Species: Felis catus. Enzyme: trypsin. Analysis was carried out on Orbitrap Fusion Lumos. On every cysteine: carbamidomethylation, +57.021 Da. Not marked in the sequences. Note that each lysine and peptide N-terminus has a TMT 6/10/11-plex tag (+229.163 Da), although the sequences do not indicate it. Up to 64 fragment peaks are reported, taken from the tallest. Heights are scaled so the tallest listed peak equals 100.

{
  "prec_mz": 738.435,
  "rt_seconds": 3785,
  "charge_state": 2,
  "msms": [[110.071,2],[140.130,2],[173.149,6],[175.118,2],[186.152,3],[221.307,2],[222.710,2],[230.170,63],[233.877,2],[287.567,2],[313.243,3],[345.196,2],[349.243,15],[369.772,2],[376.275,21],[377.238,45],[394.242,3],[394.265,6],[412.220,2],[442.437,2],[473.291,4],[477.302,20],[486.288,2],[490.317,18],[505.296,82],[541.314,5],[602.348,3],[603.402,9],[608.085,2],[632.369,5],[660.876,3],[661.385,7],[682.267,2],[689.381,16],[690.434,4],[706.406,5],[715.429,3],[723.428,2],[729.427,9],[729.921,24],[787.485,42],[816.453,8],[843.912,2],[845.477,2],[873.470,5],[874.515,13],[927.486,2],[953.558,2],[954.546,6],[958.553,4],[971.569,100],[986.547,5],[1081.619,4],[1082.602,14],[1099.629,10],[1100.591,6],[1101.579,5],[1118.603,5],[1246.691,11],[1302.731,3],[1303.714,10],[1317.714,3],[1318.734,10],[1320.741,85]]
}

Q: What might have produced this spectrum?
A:
* FQPSPSLNK - confident

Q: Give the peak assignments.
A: 230.170 tag ion, 349.243 a1, 376.275 y1, 377.238 b1, 412.220 internal-PSLN, 473.291 y2-NH3, 477.302 a2, 486.288 y7++, 490.317 y2, 505.296 b2, 541.314 y8-H2O++, 602.348 b3, 603.402 y3, 661.385 a4, 689.381 b4, 690.434 y4, 729.427 p-H2O++, 729.921 p-NH3++, 787.485 y5, 845.477 a6, 873.470 b6, 874.515 y6, 953.558 y7-H2O, 954.546 y7-NH3, 958.553 a7, 971.569 y7, 986.547 b7, 1081.619 y8-H2O, 1099.629 y8, 1100.591 b8, 1101.579 b8 13C

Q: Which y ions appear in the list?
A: y1, y2, y3, y4, y5, y6, y7 and y8.

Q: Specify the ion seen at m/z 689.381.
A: At m/z 689.381: b4, corresponding to the first 4 residues (FQPS), charge 1+.

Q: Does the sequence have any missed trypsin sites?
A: None were missed.

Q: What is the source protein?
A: 3-hydroxyacyl-CoA dehydrogenase (HADH, A0ABI7YAW0), residues 293 to 301.